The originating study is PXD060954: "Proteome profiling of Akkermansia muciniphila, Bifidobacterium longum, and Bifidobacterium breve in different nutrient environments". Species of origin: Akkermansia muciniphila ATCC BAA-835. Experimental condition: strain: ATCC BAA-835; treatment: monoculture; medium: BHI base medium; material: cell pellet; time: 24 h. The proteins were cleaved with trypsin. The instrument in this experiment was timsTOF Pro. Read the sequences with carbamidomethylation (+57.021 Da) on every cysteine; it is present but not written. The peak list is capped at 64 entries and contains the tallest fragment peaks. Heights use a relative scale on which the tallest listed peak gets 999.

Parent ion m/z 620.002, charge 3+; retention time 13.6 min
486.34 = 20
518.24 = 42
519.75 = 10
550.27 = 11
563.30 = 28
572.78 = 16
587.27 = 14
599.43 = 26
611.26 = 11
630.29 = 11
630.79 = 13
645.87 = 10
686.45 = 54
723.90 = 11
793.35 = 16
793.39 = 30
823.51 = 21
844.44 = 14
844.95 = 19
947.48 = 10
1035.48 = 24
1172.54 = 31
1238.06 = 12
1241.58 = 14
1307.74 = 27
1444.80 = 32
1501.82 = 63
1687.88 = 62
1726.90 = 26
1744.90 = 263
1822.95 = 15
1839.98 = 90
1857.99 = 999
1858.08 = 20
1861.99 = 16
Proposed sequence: IGGEGHNLQEHSIVLVR 99%
Molecular formula: C80H132N26O25; Theoretical neutral mass: 1856.9857 Da; Source protein: Small ribosomal subunit protein uS12 (rpsL, B2UMU4); Peptide ends: one end was not made by the enzyme
Peak assignments: y4 at 486.34, y5 at 599.43, y6 at 686.45, y7 at 823.51, y11 at 1307.74, y12 at 1444.80, y13 at 1501.82, y15 at 1687.88, y15^2 at 844.44, y15^3 at 563.30, y16 at 1744.90, b10 at 1035.48, b10^2 at 518.24, b11 at 1172.54, b12^2 at 630.29, y11-NH3^2 at 645.87, y16-H2O at 1726.90, p at 1857.99, b12^2+i at 630.79, y15^2+i at 844.95